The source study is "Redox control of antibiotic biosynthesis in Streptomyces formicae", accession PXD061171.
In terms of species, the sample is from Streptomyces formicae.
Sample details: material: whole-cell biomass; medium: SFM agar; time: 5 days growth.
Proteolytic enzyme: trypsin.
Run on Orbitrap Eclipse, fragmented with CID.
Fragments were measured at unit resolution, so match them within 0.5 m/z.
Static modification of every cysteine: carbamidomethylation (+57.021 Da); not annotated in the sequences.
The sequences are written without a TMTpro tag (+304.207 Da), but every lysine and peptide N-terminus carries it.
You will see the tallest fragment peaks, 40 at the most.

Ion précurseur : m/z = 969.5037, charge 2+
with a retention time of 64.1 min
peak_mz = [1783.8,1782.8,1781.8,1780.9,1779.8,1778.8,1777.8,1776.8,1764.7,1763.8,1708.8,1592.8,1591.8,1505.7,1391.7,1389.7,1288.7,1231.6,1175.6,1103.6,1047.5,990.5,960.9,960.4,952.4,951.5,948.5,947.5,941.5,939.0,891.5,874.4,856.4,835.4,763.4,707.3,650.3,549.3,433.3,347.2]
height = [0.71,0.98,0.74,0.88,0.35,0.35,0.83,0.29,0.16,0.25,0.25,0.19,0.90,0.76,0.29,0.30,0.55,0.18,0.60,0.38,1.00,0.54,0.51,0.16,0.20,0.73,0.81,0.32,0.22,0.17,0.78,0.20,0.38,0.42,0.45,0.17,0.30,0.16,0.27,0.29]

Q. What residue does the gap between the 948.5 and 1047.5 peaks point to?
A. Subtraction gives 99.0, which matches the residue mass of valine (V) (99.1).

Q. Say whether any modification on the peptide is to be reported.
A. Modifications to report: none.

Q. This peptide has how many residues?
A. It has 14 residues.

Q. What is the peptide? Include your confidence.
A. {"QNCQLVQLTSDATR": 0.99}

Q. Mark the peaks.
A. 1047.5 b6, 1591.8 b11, 948.5 b5, 891.5 y8, 1505.7 y13, 1175.6 b7, 1288.7 b8, 990.5 y9, 960.9 precursor-H2O²⁺, 763.4 y7, 835.4 b4, 1103.6 y10, 650.3 y6, 1389.7 b9, 1391.7 y12, 347.2 y3, 433.3 b1, 1763.8 b13, 874.4 y8-NH3, 1592.8 b11 isotope, 1231.6 y11, 707.3 b3, 549.3 y5, 1764.7 b13 isotope

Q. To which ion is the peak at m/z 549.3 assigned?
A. The ion observed at m/z 549.3 is y5. It represents the last 5 residues (SDATR), charge 1+.

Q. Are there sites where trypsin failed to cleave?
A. No missed cleavages.

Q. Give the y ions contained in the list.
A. y3, y5, y6, y7, y8, y9, y10, y11, y12 and y13.